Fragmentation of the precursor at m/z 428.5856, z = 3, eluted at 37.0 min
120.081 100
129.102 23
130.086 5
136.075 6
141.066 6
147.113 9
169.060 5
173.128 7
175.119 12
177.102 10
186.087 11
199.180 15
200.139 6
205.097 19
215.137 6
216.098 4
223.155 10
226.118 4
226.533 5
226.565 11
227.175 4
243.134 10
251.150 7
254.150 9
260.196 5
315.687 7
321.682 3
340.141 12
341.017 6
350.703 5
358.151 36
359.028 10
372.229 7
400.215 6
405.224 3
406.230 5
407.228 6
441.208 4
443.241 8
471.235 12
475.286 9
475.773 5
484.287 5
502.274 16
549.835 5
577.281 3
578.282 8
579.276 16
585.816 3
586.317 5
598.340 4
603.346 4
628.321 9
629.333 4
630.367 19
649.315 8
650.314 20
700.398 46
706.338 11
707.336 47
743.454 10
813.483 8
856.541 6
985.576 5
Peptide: ANIELLKNNVR
Probability correct: 99%
Modifications: none | Calculated monoisotopic mass: 1282.7357 Da | Matched intensity: 16% | Bond coverage: 7 of 10 | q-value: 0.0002 | Protein match: Pseudouridine-5'-phosphate glycosidase (psuG, H9UDN8) | Location: 276-286 | Measured neutral mass: 1282.735 Da | Order not shown by the fragments: A1-N2, N8-V10
Peak assignments: 175.12: y1 +R; 502.27: y4 +NNV; 630.37: y5 +K; 315.69: y5^2; 743.45: y6 +L; 372.23: y6^2; 856.54: y7 +L; 985.58: y8 +E; 549.84: y9^2 +I; 186.09: b2 +AN; 484.29: y8-18^2; 598.34: y10-17^2; 169.06: b2-17

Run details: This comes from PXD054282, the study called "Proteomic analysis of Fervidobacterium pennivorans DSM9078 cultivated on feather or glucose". Sample: Fervidobacterium pennivorans DSM 9078. The protease here was trypsin. Analysis was carried out on Orbitrap Exploris 480.